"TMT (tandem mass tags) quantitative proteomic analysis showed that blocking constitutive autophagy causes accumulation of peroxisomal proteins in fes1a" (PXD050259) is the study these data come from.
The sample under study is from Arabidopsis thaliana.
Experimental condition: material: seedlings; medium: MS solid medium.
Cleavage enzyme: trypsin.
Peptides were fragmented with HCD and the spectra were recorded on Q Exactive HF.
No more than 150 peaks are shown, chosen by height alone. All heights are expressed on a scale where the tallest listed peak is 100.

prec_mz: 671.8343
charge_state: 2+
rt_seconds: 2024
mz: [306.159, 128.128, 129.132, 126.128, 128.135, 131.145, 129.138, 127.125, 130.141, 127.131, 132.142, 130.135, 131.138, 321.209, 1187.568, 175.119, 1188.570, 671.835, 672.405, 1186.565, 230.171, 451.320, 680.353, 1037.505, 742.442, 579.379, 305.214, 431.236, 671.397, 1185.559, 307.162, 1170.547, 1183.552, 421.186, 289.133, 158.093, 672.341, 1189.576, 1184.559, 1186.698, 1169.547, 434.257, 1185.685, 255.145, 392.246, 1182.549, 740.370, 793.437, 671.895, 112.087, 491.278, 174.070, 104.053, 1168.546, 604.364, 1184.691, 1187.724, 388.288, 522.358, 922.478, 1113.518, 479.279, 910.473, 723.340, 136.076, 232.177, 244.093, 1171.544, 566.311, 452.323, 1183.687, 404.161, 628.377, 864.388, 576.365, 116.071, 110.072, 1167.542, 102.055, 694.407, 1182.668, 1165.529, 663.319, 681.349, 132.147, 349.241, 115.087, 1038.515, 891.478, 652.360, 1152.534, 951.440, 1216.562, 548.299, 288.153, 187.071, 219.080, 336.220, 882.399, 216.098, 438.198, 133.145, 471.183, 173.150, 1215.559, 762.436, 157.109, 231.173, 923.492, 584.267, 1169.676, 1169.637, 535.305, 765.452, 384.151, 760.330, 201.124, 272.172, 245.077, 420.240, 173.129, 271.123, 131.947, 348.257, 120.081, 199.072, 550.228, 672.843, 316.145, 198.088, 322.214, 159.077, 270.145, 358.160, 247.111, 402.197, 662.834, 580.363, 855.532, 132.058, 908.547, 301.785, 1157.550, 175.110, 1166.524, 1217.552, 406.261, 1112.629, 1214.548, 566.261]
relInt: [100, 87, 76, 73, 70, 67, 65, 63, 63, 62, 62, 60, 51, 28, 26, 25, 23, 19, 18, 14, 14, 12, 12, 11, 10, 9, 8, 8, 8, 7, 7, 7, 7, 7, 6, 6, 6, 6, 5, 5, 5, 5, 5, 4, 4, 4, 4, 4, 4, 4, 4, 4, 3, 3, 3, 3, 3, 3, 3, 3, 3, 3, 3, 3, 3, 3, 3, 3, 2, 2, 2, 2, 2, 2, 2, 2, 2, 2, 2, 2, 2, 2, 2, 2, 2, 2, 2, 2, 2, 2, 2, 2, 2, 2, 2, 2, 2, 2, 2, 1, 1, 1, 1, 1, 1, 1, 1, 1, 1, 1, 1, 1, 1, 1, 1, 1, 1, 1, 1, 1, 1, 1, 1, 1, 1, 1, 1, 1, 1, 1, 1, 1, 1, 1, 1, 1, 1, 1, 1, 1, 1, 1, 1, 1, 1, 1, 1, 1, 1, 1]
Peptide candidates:
1. (tmtpro)-SSSNLEDMR (high)
PTMs: a TMTpro tag on the N-terminus
Chemical formula: C47[13C]7H92N14[15N]2O21S
Calculated monoisotopic mass: 1341.6519 Da
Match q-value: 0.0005
Order taken from the database: none
Peak labels:
E immonium: 102.055
M immonium: 104.053
R-NH3 immonium: 112.087
tag reporter: 126.128
tag reporter: 127.125
tag reporter: 127.131
tag reporter: 128.128
tag reporter: 128.135
tag reporter: 129.132
tag reporter: 129.138
tag reporter: 130.135
tag reporter: 130.141
tag reporter: 131.138
tag reporter: 131.145
tag reporter: 132.142
tag reporter: 132.147
tag reporter: 133.145
y1-H2O: 157.109
y1-NH3: 158.093
y1: 175.119
internal-ED: 245.077
y2-NH3: 289.133
tag ion: 305.214
y2: 306.159
y2 isotope: 307.162
internal-LED: 358.160
b1: 392.246
internal-SSNL: 402.197
y3-NH3: 404.161
y3: 421.186
b2: 479.279
b3-H2O: 548.299
y4: 550.228
b3: 566.311
a4: 652.360
precursor-H2O^2: 662.834
y5: 663.319
precursor^2: 671.835
precursor^2 isotope: 672.341
precursor^2 2nd isotope: 672.843
b4: 680.353
y6-NH3: 760.330
b5: 793.437
y7: 864.388
b6: 922.478
b7: 1037.505
b7 isotope: 1038.515
b8: 1168.546